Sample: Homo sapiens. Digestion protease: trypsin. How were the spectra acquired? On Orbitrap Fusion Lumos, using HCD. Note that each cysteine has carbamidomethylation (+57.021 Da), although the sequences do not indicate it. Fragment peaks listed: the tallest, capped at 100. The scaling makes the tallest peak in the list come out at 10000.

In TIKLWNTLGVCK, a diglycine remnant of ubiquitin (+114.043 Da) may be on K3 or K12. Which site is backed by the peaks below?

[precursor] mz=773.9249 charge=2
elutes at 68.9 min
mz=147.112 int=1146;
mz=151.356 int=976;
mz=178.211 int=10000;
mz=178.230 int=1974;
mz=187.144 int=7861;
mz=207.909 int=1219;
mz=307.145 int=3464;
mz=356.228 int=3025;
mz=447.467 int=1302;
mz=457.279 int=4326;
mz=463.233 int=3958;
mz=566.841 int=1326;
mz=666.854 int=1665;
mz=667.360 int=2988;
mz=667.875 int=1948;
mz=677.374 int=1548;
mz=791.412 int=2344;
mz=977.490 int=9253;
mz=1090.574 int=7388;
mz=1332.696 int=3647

Ion evidence (b3 at 457.279, y8 at 977.490 and y9 at 1090.574) fits K3, not K12. Result: site K3, TIK[+114.0429]LWNTLGVCK.

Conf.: high, 99%
Annotated peaks:
  147.112 y1
  187.144 a2
  307.145 y2
  356.228 internal IK[+114.0429]
  457.279 b3
  463.233 y4
  666.854 y10^2
  677.374 y6
  791.412 y7
  977.490 y8
  1090.574 y9
  1332.696 y10